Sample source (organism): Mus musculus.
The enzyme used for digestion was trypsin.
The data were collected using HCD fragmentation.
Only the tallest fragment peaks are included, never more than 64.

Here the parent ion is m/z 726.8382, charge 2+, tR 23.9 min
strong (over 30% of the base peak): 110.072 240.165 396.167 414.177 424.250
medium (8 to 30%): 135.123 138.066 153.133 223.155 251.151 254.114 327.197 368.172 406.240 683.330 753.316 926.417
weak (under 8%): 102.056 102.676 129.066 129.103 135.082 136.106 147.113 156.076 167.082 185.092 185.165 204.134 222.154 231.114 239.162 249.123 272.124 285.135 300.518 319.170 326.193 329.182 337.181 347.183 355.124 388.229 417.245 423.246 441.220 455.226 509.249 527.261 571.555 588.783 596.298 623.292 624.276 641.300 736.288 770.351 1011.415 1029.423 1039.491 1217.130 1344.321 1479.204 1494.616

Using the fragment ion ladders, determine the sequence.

Neutral precursor mass: 1451.662 Da, from m/z 726.8382 at charge 2+.

With water plus a proton (19.018) as the starting point, the y ladder from the C-terminus reads:
y1 153.133: +134.115 = K(+6.02)
y2 240.165: +87.032 = S
y3 327.197: +87.032 = S
y4 424.250: +97.053 = P
y6 596.298: +172.048 = perhaps D + G (order unknown)
y7 683.330: +87.032 = S
y9 926.417: +243.087 = perhaps D + Q, or E + N, or G + W (order unknown)
y10 1039.491: +113.074 = L/I
Remainder from the last y ion to MH+: 413.18 = unidentified residues

From a start of one proton (1.007), the b ions read from the N-terminal end:
b? 414.177: +413.170 = unidentified residues
b? 527.261: +113.084 = L/I
b? 641.300: +114.039 = N
b? 770.351: +129.051 = E
b? 1029.423: +259.072 = unidentified residues

These singly charged ions give only part of the sequence: [413.170]LNES[172.048]PSSK(+6.02). L = Leu or Ile.

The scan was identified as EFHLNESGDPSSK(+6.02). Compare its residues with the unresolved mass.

EFH weighs 413.170, for the gap of 413.170.
GD weighs 172.048, for the gap of 172.048.
The peptide's calculated mass is 1451.662 Da.

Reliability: 0.99
Peaks accounted for: 424.250 -> y(4) | 110.072 -> immonium H | 414.177 -> b(3) | 396.167 -> b(3)-H2O | 240.165 -> y(2) | 251.151 -> HL internal | 753.316 -> b(6)-NH3 | 135.123 -> y(1)-H2O | 153.133 -> y(1) | 926.417 -> y(9) | 327.197 -> y(3) | 406.240 -> y(4)-H2O | 223.155 -> HL-CO internal | 683.330 -> y(7) | 254.114 -> PSS-H2O internal | 1029.423 -> b(9) | 249.123 -> a(2) | 527.261 -> b(4) | 222.154 -> y(2)-H2O | 1039.491 -> y(10) | 285.135 -> FH internal | 136.106 -> y(1)-NH3 | 509.249 -> b(4)-H2O | 623.292 -> b(5)-H2O | 588.783 -> y(11)++ | 167.082 -> PS-H2O internal | 770.351 -> b(6) | 1011.415 -> b(9)-H2O | 596.298 -> y(6) | 272.124 -> PSS internal | 641.300 -> b(5) | 624.276 -> b(5)-NH3 | 185.092 -> PS internal | 102.056 -> a(1)